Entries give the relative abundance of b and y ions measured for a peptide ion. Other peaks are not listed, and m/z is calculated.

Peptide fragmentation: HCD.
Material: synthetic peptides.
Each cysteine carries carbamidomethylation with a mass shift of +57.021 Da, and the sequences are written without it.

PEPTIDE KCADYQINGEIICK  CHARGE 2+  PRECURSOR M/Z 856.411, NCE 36
147.11 140 y1
289.13 290 b2
307.14 999 y2
360.17 80 b3
420.23 330 y3
475.20 160 b4
525.74 100 b9^2
533.31 130 y4
638.26 110 b5
719.38 140 y6
766.32 190 b6
833.42 180 y7
879.40 150 b7
946.50 90 y8
1050.47 40 b9
1074.56 30 y9
1179.51 240 b10
1292.59 90 b11
1423.69 30 y12

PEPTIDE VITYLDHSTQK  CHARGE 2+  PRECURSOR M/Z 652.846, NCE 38
147.11 390 y1
213.16 999 b2
275.17 100 y2
314.21 270 b3
376.22 270 y3
414.71 50 y7^2
463.25 559 y4
496.25 80 y8^2
546.77 100 y9^2
600.31 889 y5
603.31 60 y10^2
715.34 599 y6
828.42 579 y7
991.48 360 y8
1092.53 629 y9
1205.62 50 y10

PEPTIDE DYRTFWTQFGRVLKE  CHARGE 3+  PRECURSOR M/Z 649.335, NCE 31
148.06 587 y1
276.16 411 y2
424.75 117 y7^2
435.20 294 b3
485.72 176 b7^2
488.78 117 y8^2
536.25 59 b4
539.31 176 y9^2
683.31 529 b5
701.43 764 y6
729.85 176 b11^2
779.38 294 b12^2
835.93 999 b13^2
848.50 764 y7
869.39 470 b6
899.97 940 b14^2
970.44 235 b7
976.56 294 y8
1077.61 176 y9
1098.50 176 b8

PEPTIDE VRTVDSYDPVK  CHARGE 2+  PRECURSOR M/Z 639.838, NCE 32
147.11 285 y1
246.18 66 y2
256.18 22 b2
343.23 571 y3
456.29 11 b4
458.26 33 y4
468.72 66 b8^2
517.25 22 b9^2
571.32 176 b5
658.35 44 b6
708.36 66 y6
821.42 55 b7
823.38 11 y7
936.44 999 b8
1023.50 33 y9
1033.49 33 b9
1132.56 132 b10

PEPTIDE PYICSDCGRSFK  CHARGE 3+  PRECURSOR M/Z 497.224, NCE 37
147.11 859 y1
261.12 999 b2
294.18 200 y2
374.21 220 b3
377.69 320 y6^2
381.21 80 y3
435.20 120 y7^2
478.72 110 y8^2
558.73 270 y9^2
594.34 360 y5
615.27 140 y10^2
754.37 989 y6
869.39 470 y7
956.43 619 y8
1116.46 500 y9

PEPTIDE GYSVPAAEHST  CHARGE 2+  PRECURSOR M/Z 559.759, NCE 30
120.07 60 y1
207.10 60 y2
221.09 190 b2
308.12 300 b3
344.16 180 y3
356.67 230 y7^2
406.20 20 y8^2
407.19 20 b4
473.20 40 y4
544.24 50 y5
615.27 40 y6
712.33 999 y7
811.39 50 y8
898.43 120 y9

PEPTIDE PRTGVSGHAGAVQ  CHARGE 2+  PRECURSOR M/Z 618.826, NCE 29
147.08 30 y1
246.14 30 y2
254.16 30 b2
396.71 110 b8^2
432.23 150 b9^2
445.24 20 y5
460.74 300 b10^2
496.26 999 b11^2
511.30 20 b5
545.79 619 b12^2
582.30 10 y6
598.33 10 b6
655.35 30 b7
792.41 90 b8
863.45 50 b9
920.47 20 b10
983.49 20 y11
991.51 40 b11
1090.58 20 b12

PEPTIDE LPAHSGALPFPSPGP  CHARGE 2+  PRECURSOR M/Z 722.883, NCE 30
116.07 100 y1
173.09 999 y2
211.14 90 b2
270.14 849 y3
357.18 370 y4
422.74 60 b9^2
454.23 170 y5
544.80 50 b11^2
601.30 130 y6
634.33 210 b7
636.84 30 b13^2
698.35 50 y7
747.41 250 b8
844.47 380 b9
991.54 260 b10
1088.59 400 b11
1175.62 230 b12
1234.62 60 y13
1272.67 110 b13

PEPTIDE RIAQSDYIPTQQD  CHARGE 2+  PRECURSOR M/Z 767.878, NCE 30
134.04 10 y1
262.10 120 y2
341.23 10 b3
390.16 60 y3
469.29 20 b4
491.21 30 y4
556.32 10 b5
588.26 559 y5
671.35 110 b6
701.35 30 y6
834.41 170 b7
947.49 999 b8
1145.59 70 b10
1273.65 120 b11

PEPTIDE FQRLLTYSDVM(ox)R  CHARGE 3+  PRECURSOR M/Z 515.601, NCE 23
175.12 30 y1
211.12 20 y3^2
268.63 30 y4^2
273.16 70 b4^2
276.13 60 b2
312.14 250 y5^2
322.15 100 y2
329.71 190 b5^2
380.23 330 b6^2
393.68 440 y6^2
421.22 220 y3
432.24 40 b3
444.20 150 y7^2
461.76 160 b7^2
500.74 10 y8^2
505.28 110 b8^2
536.25 450 y4
545.32 100 b4
562.79 80 b9^2
623.28 999 y5
635.33 160 y10^2
658.40 270 b5
699.36 100 y11^2
759.45 330 b6
786.35 340 y6
887.39 160 y7
922.51 90 b7
1124.57 10 b9

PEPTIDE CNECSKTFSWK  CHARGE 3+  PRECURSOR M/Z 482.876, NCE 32
147.11 859 y1
275.08 230 b2
333.19 490 y2
398.72 70 y6^2
404.12 350 b3
420.22 709 y3
442.24 200 y7^2
522.25 569 y8^2
567.29 579 y4
586.77 380 y9^2
643.80 490 y10^2
668.34 999 y5
796.44 170 y6
883.47 280 y7
1043.50 190 y8

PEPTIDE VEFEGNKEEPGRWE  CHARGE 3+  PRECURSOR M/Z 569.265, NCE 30
148.06 100 y1
229.12 440 b2
322.66 120 y5^2
334.14 40 y2
376.19 30 b3
387.18 10 y6^2
490.24 10 y3
515.75 40 y8^2
547.26 30 y4
572.77 50 y9^2
601.28 230 y10^2
644.32 519 y5
665.80 210 y11^2
739.34 999 y12^2
773.36 120 y6
803.86 260 y13^2
902.40 130 y7
933.43 10 b8
1030.50 40 y8
1201.56 40 y10